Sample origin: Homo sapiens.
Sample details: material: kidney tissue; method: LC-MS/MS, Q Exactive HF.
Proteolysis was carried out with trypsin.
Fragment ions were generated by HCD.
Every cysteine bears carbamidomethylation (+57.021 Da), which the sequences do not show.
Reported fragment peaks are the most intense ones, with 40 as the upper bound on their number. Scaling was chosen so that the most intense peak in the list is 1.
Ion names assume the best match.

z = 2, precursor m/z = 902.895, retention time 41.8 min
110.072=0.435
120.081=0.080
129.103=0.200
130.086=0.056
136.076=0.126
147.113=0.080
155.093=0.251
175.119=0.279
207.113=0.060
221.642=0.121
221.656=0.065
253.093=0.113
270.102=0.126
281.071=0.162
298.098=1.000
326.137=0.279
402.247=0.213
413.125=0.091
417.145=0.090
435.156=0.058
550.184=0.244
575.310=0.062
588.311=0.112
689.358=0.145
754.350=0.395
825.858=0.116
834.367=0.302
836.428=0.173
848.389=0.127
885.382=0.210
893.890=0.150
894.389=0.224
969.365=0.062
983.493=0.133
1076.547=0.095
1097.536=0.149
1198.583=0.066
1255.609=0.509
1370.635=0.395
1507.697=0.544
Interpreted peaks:
175.119 y1 +R
402.247 y4 +AGV
588.311 y6 +GE
689.358 y7 +T
836.428 y8 +F
983.493 y9 +F
1097.536 y10 +N
1198.583 y11 +T
1255.609 y12 +G
1370.635 y13 +D
1507.697 y14 +H
754.350 y14++
834.367 y15++ +C
298.098 b2 +HC
435.156 b3 +H
550.184 b4 +D
969.365 b8
825.858 y15-NH3++
417.145 b3-H2O
270.102 a2
893.890 precursor-H2O++
894.389 precursor-NH3++
253.093 HD internal
413.125 CHD internal
110.072 immonium H
120.081 immonium F
Candidate sequences:
1) HCHDGTNFFTGEAGVR [99%]
Monoisotopic mass: 1803.7747 Da
Explained intensity: 77%
Protein: Alpha-L-iduronidase (IDUA, P35475)
Protein's organism: Homo sapiens
Measured neutral mass: 1803.775 Da
Stretches of unproven order: G11-E12, A13-V15